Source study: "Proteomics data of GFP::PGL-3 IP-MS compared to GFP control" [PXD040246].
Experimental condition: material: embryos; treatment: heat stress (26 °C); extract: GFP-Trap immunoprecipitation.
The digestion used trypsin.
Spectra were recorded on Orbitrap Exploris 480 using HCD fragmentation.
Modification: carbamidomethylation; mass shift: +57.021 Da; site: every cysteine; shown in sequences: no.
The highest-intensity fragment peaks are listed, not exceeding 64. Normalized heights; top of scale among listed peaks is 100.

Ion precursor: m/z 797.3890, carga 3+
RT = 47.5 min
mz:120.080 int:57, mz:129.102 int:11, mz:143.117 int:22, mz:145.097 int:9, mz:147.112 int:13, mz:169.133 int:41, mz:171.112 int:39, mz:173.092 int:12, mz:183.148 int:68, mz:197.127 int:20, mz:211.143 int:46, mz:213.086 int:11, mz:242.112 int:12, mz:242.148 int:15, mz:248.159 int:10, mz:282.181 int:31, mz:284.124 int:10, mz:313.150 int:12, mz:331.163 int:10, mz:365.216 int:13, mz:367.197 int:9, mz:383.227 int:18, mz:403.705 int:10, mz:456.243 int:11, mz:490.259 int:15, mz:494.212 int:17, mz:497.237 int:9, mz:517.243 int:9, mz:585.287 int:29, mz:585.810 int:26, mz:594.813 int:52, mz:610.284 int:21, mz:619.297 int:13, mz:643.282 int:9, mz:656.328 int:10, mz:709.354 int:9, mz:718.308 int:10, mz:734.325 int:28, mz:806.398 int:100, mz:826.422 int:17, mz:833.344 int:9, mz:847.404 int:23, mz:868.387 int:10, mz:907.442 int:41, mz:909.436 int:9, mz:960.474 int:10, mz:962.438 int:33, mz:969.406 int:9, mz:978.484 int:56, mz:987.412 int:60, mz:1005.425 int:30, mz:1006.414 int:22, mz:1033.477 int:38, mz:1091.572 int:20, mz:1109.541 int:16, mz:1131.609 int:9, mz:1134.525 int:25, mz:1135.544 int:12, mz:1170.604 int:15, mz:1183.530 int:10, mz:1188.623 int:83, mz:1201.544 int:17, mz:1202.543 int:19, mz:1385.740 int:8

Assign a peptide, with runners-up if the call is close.
AVAPSSALEPDAFTADLDENQTK [probable]

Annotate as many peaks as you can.
120.080: immonium F, 129.102: y1-H2O, 143.117: a2, 147.112: y1, 171.112: b2, 242.148: b3, 248.159: y2, 284.124: internal-PDA, 456.243: internal-PSSAL, 490.259: y4, 517.243: y9++, 585.287: internal-PSSALE, 619.297: y5, 734.325: y6, 826.422: b9, 847.404: y7, 962.438: y8, 1033.477: y9, 1109.541: b12, 1134.525: y10

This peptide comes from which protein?
Prion-like (glutamine/asparagine-rich) domain bearing protein pqn-59 (pqn-59, O61708), residues 170 to 192 (other genes whose proteins hold it: 1).

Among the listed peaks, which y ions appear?
y1, y2, y4, y5, y6, y7, y8, y9 and y10.

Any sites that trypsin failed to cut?
The peptide contains none.